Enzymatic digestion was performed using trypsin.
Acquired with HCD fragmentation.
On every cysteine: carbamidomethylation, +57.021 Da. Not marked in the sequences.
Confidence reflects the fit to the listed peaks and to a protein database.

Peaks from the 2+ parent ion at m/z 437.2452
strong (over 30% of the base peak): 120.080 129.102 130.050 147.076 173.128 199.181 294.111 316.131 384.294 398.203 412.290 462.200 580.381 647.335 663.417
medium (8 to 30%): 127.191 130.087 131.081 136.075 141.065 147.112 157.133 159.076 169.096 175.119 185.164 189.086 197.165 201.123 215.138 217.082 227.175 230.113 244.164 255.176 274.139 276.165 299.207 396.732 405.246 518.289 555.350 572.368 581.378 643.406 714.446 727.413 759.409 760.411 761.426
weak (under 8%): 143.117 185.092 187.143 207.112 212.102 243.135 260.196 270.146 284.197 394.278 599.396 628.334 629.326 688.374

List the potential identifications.
KGLIPAM[Oxidation]Q
ID confidence: almost certain, 99%

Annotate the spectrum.
mz,ion
130.050,y1-NH3
147.076,y1
169.096,b2-NH3
230.113,y2-CH4SO
255.176,b5^2+
284.197,internal GLI
294.111,y2
299.207,b3
316.131,internal PAM[Oxidation]
384.294,a4
394.278,b4-H2O
398.203,y4-CH4SO
405.246,p-CH4SO^2+
412.290,b4
462.200,y4
580.381,b6
663.417,b7-CH4SO
688.374,y6
727.413,b7

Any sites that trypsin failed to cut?
Yes: after K1 (1 in all).